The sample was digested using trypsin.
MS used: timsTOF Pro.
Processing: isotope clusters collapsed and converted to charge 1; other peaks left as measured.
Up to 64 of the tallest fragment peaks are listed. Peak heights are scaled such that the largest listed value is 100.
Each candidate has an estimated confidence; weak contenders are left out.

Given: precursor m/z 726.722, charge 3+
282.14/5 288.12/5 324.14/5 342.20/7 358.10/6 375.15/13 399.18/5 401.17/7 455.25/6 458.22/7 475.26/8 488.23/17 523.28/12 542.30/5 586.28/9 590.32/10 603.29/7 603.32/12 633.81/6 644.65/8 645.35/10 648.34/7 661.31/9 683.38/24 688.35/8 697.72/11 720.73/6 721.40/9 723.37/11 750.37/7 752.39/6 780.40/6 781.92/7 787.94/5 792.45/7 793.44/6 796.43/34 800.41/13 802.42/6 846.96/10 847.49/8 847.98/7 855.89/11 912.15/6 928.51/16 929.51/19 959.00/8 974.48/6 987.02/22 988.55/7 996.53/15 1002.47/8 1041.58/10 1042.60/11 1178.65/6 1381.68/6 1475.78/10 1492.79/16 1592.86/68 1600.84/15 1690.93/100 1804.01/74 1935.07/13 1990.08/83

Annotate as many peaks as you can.
288.12: internal TGE; 342.20: internal ELV; 375.15: b4; 458.22: y4-NH3; 475.26: y4; 488.23: b5; 586.28: y5-H2O; 720.73: parent-H2O^3; 787.94: b14^2; 796.43: y13^2; 800.41: y7; 928.51: y8; 987.02: y17-NH3^2; 1041.58: y9; 1178.65: y10; 1475.78: b13; 1492.79: y12; 1690.93: y14; 1804.01: y15; 1990.08: y17

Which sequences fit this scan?
STGELVVQWHLKPVEQEAK
Confidence in the match: confident, 99%

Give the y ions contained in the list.
y4, y7, y8, y9, y10, y12, y13, y14, y15 and y17.

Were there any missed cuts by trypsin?
No missed cleavages.

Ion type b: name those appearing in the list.
b4, b5, b13 and b14.

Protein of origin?
Large ribosomal subunit protein uL30m (Mrpl30, Q9D7N6), residues 141 to 159.